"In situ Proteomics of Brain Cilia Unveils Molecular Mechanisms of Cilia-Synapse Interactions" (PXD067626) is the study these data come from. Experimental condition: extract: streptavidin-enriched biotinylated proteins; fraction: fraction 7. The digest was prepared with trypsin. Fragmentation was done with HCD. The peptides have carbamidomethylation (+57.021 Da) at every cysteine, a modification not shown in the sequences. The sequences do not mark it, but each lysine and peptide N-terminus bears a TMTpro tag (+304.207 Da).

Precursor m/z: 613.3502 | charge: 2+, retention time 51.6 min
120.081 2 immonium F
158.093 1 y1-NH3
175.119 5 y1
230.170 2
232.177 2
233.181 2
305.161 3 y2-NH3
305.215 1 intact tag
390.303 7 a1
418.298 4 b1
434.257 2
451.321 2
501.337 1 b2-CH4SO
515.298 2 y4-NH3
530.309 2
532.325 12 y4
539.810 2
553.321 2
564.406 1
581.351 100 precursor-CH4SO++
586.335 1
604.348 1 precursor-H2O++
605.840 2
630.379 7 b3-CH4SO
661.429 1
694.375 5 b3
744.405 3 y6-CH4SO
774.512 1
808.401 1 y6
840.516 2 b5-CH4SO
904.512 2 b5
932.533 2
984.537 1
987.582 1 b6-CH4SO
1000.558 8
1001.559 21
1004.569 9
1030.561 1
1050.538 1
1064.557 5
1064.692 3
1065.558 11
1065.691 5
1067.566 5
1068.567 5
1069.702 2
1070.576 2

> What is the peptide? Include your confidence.
IM[+15.9949]EPLFR
Confidence: 95%